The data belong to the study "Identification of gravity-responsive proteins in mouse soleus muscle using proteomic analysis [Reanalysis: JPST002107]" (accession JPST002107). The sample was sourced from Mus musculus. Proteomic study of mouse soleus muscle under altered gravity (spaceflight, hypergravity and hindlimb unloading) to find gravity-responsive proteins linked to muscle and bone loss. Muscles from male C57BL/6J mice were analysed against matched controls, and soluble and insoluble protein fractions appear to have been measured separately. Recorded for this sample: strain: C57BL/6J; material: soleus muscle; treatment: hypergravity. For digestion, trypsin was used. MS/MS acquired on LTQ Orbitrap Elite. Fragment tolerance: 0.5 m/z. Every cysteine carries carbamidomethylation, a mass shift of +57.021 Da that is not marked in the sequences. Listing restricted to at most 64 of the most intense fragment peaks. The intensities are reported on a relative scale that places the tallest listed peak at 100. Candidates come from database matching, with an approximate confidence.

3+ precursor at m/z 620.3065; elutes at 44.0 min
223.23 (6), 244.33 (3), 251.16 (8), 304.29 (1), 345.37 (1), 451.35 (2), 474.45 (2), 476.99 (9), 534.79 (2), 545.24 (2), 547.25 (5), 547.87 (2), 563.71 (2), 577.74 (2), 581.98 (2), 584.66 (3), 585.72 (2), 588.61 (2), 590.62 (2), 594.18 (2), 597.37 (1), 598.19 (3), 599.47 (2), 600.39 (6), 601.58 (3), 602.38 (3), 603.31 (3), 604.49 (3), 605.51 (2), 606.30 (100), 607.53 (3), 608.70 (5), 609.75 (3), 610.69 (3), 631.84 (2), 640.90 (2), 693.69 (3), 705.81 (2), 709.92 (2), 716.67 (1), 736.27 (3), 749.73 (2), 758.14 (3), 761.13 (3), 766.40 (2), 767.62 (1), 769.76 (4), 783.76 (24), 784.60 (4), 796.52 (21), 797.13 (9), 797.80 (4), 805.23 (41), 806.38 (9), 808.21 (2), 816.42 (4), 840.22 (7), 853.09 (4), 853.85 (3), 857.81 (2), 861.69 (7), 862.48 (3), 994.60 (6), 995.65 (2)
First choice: HIAEEADRK(carb)YEEVAR
Match confidence: 0.85
Modified residues: carbamylation on K9 | Molecular formula: C78H123N25O28 | Calculated mass: 1857.8969 Da | Precursor mass error: +0.4 ppm | Share of listed intensity explained: 17% | Bonds covered: 3 of 14 | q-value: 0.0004 | Precursor neutral mass: 1857.898 Da | Order not shown by the fragments: A3-Y10, E11-R15
Peak labels: y13^2 (805.23), b2 (251.16), y14^2 (861.69), a2 (223.23), y5 (603.31)